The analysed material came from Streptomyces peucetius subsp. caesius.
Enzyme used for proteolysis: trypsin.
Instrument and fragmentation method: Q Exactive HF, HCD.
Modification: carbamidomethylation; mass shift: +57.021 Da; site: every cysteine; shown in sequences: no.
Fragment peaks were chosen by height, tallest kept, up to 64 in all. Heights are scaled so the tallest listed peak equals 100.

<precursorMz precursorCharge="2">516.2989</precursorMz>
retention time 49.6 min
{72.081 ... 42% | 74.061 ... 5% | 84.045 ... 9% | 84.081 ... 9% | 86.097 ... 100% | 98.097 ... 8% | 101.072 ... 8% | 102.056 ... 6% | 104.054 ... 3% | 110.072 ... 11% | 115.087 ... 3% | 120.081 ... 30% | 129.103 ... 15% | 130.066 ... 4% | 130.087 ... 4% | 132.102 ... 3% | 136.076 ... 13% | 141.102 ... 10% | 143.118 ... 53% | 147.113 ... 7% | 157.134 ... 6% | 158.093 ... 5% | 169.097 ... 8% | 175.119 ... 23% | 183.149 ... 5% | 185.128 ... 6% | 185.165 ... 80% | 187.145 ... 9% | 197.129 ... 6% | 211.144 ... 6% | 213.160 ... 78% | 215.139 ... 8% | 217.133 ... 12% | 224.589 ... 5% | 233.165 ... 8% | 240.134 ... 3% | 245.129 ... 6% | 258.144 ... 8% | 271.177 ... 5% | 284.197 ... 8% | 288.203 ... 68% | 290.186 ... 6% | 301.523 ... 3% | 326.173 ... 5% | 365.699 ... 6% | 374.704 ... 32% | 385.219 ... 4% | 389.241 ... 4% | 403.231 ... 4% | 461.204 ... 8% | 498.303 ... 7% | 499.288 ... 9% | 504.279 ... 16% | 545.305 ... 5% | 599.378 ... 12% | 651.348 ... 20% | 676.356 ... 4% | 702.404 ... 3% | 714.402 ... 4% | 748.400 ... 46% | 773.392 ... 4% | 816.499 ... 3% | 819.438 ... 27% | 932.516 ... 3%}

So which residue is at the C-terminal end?
R, arginine.

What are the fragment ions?
y1 +R 175.119, y2 +L 288.203, y3 +D 403.231, y4 +T 504.279, y5 +F 651.348, y5++ 326.173, y6 +P 748.400, y6++ 374.704, y7 +A 819.438, y8 +L 932.516, b2 +VL 213.160, b3 +A 284.197, y1-NH3 158.093, y2-NH3 271.177, y3-H2O 385.219, y6-H2O++ 365.699, a2 185.165, AP-CO internal 141.102, LA-CO internal 157.134, AP internal 169.097, LA internal 185.128, PF-CO internal 217.133, PF internal 245.129, PFTD internal 461.204, immonium V 72.081, immonium T 74.061, immonium L/I 86.097, immonium F 120.081

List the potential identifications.
  VLAPFTDLR - 99%

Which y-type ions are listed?
y1, y2, y3, y4, y5, y6, y7 and y8.

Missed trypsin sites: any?
No missed sites.